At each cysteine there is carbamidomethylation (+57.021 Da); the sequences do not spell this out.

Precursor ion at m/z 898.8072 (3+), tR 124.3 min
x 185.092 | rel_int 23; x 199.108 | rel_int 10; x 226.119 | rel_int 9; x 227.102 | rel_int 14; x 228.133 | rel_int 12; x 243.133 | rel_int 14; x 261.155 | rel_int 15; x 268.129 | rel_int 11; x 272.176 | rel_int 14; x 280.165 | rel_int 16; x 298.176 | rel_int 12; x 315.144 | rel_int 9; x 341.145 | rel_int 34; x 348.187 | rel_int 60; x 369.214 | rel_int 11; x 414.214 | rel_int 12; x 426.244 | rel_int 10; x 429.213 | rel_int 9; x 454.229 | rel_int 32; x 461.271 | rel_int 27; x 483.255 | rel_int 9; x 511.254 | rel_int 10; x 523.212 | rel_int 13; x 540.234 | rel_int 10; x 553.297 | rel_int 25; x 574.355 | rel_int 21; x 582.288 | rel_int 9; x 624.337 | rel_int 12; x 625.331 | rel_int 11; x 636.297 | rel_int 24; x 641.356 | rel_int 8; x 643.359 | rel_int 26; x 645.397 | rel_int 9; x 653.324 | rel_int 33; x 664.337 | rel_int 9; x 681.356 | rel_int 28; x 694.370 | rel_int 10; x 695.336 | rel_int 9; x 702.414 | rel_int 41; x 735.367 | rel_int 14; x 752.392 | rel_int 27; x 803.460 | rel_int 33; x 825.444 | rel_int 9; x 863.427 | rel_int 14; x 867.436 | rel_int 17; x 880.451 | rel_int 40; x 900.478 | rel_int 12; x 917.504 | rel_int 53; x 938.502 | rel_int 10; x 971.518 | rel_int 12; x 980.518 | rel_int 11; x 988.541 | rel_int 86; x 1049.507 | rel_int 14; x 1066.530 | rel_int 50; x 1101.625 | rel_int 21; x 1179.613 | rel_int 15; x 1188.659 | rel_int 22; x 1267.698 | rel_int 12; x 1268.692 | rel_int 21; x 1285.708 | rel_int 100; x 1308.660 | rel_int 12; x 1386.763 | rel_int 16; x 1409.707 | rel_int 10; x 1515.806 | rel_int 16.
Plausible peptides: {"AGAPENIVQWIETPSIANTGALISNK": 0.99}
Error: -1.0 ppm; Explained intensity: 88%; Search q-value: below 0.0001; Protein: Aldehyde-alcohol dehydrogenase (adhE, Q8DWB9); Taxon: Streptococcus mutans; Observed mass: 2693.400 Da; Residues whose order the peaks leave open: A1-I7, N25-K26
Assignments:
- internal PS, 185.092
- internal TP, 199.108
- internal GAP, 226.119
- internal PE, 227.102
- internal NI, 228.133
- internal IE, 243.133
- y2, 261.155
- internal PSI-18, 280.165
- internal PSI, 298.176
- internal QW, 315.144
- internal PEN, 341.145
- y3, 348.187
- internal PSIA, 369.214
- internal VQW, 414.214
- internal WIE, 429.213
- internal PENI, 454.229
- y4, 461.271
- internal PSIAN, 483.255
- b6-17, 523.212
- internal PENIV, 553.297
- y5, 574.355
- a7, 625.331
- b7-17, 636.297
- y13(2+), 643.359
- y6, 645.397
- b7, 653.324
- internal PENIVQ, 681.356
- y7, 702.414
- b8-17, 735.367
- b8, 752.392
- y8, 803.460
- b9-17, 863.427
- b9, 880.451
- y9-17, 900.478
- y9, 917.504
- y10-17, 971.518
- y10, 988.541
- b10-17, 1049.507
- b10, 1066.530
- y11, 1101.625
- b11, 1179.613
- y12, 1188.659
- y13-18, 1267.698
- y13-17, 1268.692
- y13, 1285.708
- b12, 1308.660
- y14, 1386.763
- b13, 1409.707
- y15, 1515.806

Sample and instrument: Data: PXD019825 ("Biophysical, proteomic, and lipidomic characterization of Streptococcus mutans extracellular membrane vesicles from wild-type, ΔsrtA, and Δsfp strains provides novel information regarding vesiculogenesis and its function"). organism=Streptococcus mutans serotype C. Experimental condition: material: cytoplasmic membrane; medium: Terleckyj defined medium; genotype: wild type. Proteolytic enzyme: trypsin. MS/MS acquired on Q Exactive HF.